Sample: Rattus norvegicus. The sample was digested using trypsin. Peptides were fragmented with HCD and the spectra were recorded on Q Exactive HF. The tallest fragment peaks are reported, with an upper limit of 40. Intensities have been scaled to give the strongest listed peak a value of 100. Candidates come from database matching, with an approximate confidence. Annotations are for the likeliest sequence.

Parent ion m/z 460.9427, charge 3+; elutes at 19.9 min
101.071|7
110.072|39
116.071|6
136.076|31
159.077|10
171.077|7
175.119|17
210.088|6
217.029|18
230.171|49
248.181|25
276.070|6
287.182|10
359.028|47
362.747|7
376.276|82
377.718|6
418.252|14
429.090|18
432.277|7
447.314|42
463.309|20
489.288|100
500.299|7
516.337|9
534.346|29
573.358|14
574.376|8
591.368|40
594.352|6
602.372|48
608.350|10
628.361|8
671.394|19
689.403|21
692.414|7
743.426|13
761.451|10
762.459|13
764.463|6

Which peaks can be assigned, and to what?
376.276 y_1; 447.314 y_2; 534.346 y_3; 591.368 y_4; 692.414 y_5; 418.252 b_2; 489.288 b_3; 602.372 b_4; 689.403 b_5; 516.337 y_3-H2O; 573.358 y_4-H2O; 287.182 y_4-H2O++; 671.394 b_5-H2O; 574.376 a_4; 159.077 internal TG; 230.171 whole tag

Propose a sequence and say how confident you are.
1. (+229.16)-STAISTGSAK(+229.16) - confident

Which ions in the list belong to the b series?
b2, b3, b4 and b5.

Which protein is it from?
RALY heterogeneous nuclear ribonucleoprotein (Raly, E9PTI6), residues 154 to 163 (other genes whose proteins hold it: 1).

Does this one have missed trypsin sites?
No missed cleavages.

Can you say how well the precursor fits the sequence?
Computed m/z 460.9415, giving +2.7 ppm error.